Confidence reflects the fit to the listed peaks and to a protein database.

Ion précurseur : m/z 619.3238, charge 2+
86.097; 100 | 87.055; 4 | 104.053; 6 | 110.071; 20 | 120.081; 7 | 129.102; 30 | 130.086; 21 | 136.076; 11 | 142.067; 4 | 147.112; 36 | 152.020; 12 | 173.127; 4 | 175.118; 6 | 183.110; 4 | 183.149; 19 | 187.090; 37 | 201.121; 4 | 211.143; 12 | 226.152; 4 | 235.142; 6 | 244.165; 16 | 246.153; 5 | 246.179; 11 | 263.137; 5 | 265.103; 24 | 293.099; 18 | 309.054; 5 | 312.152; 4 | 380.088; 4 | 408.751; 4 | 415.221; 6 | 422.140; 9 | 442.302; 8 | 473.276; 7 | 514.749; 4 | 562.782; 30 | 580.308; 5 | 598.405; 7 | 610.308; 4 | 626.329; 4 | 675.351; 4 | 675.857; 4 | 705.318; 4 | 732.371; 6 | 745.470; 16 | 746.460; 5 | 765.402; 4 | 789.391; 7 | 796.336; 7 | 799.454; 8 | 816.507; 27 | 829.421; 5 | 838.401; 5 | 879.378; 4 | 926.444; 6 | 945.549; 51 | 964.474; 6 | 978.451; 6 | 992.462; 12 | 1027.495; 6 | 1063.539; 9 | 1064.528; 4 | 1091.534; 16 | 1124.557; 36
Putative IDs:
1. PLTHDIWEAR: 0.45
2. other: 0.55
Measured neutral mass: 1236.633 Da
Fragment annotation:
175.118  y1+
246.153  y2+
789.391  y6+
926.444  y7+
1027.495  y8+
211.143  b2+
183.149  a2+
610.308  parent-H2O++
86.097  immonium L/I
110.071  immonium H

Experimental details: Taxonomy: Maribacter sp. MAR_2009_72. The sample: strain: MAR_2009_72 (DSM 29384); material: cells; medium: HaHa_100V with 0.3 g/L casamino acids; treatment: galactose; dose: 2 g/L; time: harvest at OD600 0.25. The protease used was trypsin. Instrument: Q Exactive HF, HCD.